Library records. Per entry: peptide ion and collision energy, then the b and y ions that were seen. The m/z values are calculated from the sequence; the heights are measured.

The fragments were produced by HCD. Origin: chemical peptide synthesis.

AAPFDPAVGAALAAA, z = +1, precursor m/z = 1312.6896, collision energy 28
BEGIN PEAKS
mz 1223.642 intens 65.0 (b14)
mz 1170.615 intens 54.0 (y13)
mz 1152.605 intens 93.0 (b13)
mz 1081.568 intens 97.0 (b12)
mz 968.484 intens 8.0 (b11)
mz 926.494 intens 5.0 (y11)
mz 897.446 intens 61.0 (b10)
mz 826.409 intens 26.0 (b9)
mz 811.467 intens 58.0 (y10)
mz 769.388 intens 100.0 (b8)
mz 670.320 intens 15.0 (b7)
mz 643.377 intens 10.0 (y8)
mz 599.282 intens 9.0 (b6)
mz 502.230 intens 8.0 (b5)
END PEAKS

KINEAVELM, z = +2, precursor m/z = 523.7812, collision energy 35
BEGIN PEAKS
mz 897.504 intens 13.0 (b8)
mz 784.420 intens 61.0 (b7)
mz 655.377 intens 31.0 (b6)
mz 556.309 intens 21.0 (b5)
mz 485.272 intens 7.0 (b4)
mz 392.714 intens 1.0 (b7²⁺)
mz 392.185 intens 2.0 (y3)
mz 356.229 intens 3.0 (b3)
mz 328.192 intens 2.0 (b6²⁺)
mz 278.658 intens 3.0 (b5²⁺)
mz 263.142 intens 39.0 (y2)
mz 242.186 intens 1.0 (b2)
mz 150.058 intens 100.0 (y1)
END PEAKS

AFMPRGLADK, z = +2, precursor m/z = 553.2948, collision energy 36
BEGIN PEAKS
mz 1034.545 intens 8.0 (y9)
mz 959.477 intens 50.0 (b9)
mz 887.477 intens 73.0 (y8)
mz 844.450 intens 15.0 (b8)
mz 773.413 intens 10.0 (b7)
mz 756.436 intens 100.0 (y7)
mz 660.329 intens 8.0 (b6)
mz 659.383 intens 3.0 (y6)
mz 603.307 intens 3.0 (b5)
mz 517.776 intens 12.0 (y9²⁺)
mz 503.282 intens 4.0 (y5)
mz 444.242 intens 24.0 (y8²⁺)
mz 378.722 intens 19.0 (y7²⁺)
mz 333.177 intens 12.0 (y3)
mz 262.140 intens 27.0 (y2)
mz 219.113 intens 68.0 (b2)
mz 147.113 intens 53.0 (y1)
END PEAKS

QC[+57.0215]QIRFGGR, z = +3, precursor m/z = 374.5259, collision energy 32
BEGIN PEAKS
mz 497.256 intens 58.0 (y8²⁺)
mz 474.229 intens 11.4 (b8²⁺)
mz 436.230 intens 68.2 (y4)
mz 417.241 intens 100.0 (y7²⁺)
mz 353.211 intens 81.8 (y6²⁺)
mz 296.669 intens 84.1 (y5²⁺)
mz 289.162 intens 44.3 (y3)
mz 289.096 intens 10.2 (b2)
mz 232.140 intens 6.8 (y2)
mz 175.119 intens 27.3 (y1)
END PEAKS

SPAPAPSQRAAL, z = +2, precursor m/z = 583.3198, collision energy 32
BEGIN PEAKS
mz 981.548 intens 28.0 (y10)
mz 910.510 intens 100.0 (y9)
mz 813.458 intens 19.0 (y8)
mz 742.421 intens 75.0 (y7)
mz 645.368 intens 5.0 (y6)
mz 558.336 intens 3.0 (y5)
mz 539.804 intens 4.0 (y11²⁺)
mz 517.773 intens 2.0 (b11²⁺)
mz 491.277 intens 10.0 (y10²⁺)
mz 455.759 intens 43.0 (y9²⁺)
mz 430.277 intens 2.0 (y4)
mz 424.219 intens 7.0 (b5)
mz 407.233 intens 5.0 (y8²⁺)
mz 371.714 intens 38.0 (y7²⁺)
mz 353.182 intens 4.0 (b4)
mz 256.129 intens 33.0 (b3)
mz 185.092 intens 38.0 (b2)
mz 132.102 intens 1.0 (y1)
END PEAKS